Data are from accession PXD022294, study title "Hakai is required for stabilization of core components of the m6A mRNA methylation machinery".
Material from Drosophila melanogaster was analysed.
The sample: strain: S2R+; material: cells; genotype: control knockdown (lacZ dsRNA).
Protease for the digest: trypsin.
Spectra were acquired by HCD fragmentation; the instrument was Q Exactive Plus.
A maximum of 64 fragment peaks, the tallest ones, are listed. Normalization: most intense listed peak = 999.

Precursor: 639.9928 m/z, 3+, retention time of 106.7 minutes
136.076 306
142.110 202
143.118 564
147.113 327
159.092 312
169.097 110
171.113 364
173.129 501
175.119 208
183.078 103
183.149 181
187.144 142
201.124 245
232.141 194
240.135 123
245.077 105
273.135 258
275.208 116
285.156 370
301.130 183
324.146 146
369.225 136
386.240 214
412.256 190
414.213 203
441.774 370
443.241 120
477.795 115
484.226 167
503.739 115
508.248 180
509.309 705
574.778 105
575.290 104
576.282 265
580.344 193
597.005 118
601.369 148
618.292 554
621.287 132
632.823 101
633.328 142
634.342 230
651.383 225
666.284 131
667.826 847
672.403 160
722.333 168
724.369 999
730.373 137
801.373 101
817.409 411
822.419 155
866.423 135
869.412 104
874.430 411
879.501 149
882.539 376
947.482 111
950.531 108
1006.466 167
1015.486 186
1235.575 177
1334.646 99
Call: AVNWLVSAAHNGHEDAVK (0.99)
Error: +3.8 ppm
Explained intensity: 45%
Backbone bonds with an ion: 10 of 17
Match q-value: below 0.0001
Source protein: Wolframin (wfs1, Q8IMZ9)
Location: 68-85
Organism: Drosophila melanogaster
Stretches of unproven order: A1-V2, N11-D15, A16-V17
Labelled peaks: 724.369 = y14++, 667.826 = y13++, 143.118 = a2+, 618.292 = y12++, 817.409 = y15++, 874.430 = y16++, 285.156 = b3+, 171.113 = b2+, 147.113 = y1+, 159.092 = imm(W), 273.135 = int(NW-CO), 414.213 = int(NWL), 301.130 = int(NW), 1235.575 = y12+, 1006.466 = y9+, 503.739 = y9++, 245.077 = int(ED), 574.778 = y11++, 869.412 = y8+, 801.373 = b15++, 1334.646 = y13+